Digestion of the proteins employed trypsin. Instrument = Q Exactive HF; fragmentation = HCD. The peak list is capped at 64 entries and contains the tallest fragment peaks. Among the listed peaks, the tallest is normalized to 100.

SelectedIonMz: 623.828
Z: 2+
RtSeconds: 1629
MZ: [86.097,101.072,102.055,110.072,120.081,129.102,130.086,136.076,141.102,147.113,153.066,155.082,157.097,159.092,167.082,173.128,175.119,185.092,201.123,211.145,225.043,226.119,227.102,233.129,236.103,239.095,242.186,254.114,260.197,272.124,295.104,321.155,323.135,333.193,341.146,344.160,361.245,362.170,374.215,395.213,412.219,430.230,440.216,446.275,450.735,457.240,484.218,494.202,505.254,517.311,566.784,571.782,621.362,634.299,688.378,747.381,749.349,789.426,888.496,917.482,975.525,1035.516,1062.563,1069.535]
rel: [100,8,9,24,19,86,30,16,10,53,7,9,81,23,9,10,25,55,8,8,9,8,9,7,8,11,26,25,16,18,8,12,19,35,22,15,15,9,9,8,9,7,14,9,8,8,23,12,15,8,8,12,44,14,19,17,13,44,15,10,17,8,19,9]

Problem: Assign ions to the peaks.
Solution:
ion	m/z
L/I immonium	86.10
y1-H2O	129.10
y1-NH3	130.09
y1	147.11
a2	157.10
W immonium	159.09
b2-H2O	167.08
VT-CO internal	173.13
b2	185.09
VT internal	201.12
b3-H2O	254.11
b3	272.12
y2	333.19
b4-H2O	341.15
y7^2	395.21
b5-H2O	440.22
y3	446.28
y4	517.31
y6	688.38
y7	789.43
y8	888.50
y9	975.53
y10	1062.56

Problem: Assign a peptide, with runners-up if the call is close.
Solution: SPSSVTGNALWK
Certainty: 99%
Runners-up: none

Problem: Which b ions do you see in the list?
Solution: b2 and b3.

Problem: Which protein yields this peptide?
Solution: Telomeric repeat-binding factor 2-interacting protein 1 (TERF2IP, Q9NYB0), residues 154 to 165.

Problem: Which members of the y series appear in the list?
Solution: y1, y2, y3, y4, y6, y7, y8, y9 and y10.